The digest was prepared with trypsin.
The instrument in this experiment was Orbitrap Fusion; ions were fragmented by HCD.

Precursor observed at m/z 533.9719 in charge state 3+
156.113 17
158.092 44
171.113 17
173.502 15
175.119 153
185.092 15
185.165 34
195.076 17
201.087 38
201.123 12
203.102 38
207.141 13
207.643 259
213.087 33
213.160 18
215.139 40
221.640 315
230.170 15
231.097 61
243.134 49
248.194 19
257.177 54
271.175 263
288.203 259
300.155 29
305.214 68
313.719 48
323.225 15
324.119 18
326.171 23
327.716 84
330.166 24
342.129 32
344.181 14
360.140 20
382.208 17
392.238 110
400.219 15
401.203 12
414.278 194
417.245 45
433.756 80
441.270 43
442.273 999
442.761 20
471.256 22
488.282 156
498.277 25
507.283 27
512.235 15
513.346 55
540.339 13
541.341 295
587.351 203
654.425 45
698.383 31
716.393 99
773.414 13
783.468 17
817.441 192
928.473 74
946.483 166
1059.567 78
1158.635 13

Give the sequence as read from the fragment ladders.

The precursor m/z of 533.9719 at charge 3+ translates to a neutral mass of 1598.894 Da.

y ladder as read from the C-terminus, with water plus a proton (19.018) as the base:
y1 175.119: +156.101 = R
y2 288.203: +113.084 = L/I
y3 417.245: +129.042 = E
y4 488.282: +71.037 = A
y5 587.351: +99.069 = V
y6 716.393: +129.042 = E
y7 817.441: +101.048 = T
y8 946.483: +129.042 = E
y9 1059.567: +113.084 = L/I
y10 1158.635: +99.068 = V
From the end of the y ladder to the whole peptide (MH+): 441.27 = H with the terminal +304.21

The b series goes from the N-terminus, and its starting value is a proton (1.007):
b1 442.273: +441.266 = H with the terminal +304.21
b2 541.341: +99.068 = V
b3 654.425: +113.084 = L/I
b4 783.468: +129.043 = E

Calculated mass 1598.895 Da; matched peptide [TMTpro]-HVLETEVAELR. The steps do not tell L from I, so the letters chosen there are not shown by the ladders.

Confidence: almost certain
Fragment matches: y1-NH3 (158.092) | internal VA (171.113) | y1 (175.119) | internal VL-CO (185.165) | internal AE (201.087) | internal ET-CO (203.102) | internal ET-H2O (213.087) | internal VL (213.160) | internal LE-CO (215.139) | b1 2+ (221.640) | internal ET (231.097) | internal LE (243.134) | b2 2+ (271.175) | y2 (288.203) | internal EVA (300.155) | whole tag (305.214) | internal LET-H2O (326.171) | b3 2+ (327.716) | internal TEV (330.166) | internal ETE-H2O (342.129) | internal LET (344.181) | internal ETE (360.140) | b4 2+ (392.238) | y3-NH3 (400.219) | internal TEVA (401.203) | a1 (414.278) | y3 (417.245) | b5-H2O 2+ (433.756) | b1 (442.273) | b5 2+ (442.761) | y4-NH3 (471.256) | y4 (488.282) | b6-H2O 2+ (498.277) | b6 2+ (507.283) | a2 (513.346) | b2 (541.341) | y5 (587.351) | b3 (654.425) | y6-H2O (698.383) | y6 (716.393) | b4 (783.468) | y7 (817.441) | y8-H2O (928.473) | y8 (946.483) | y9 (1059.567) | y10 (1158.635)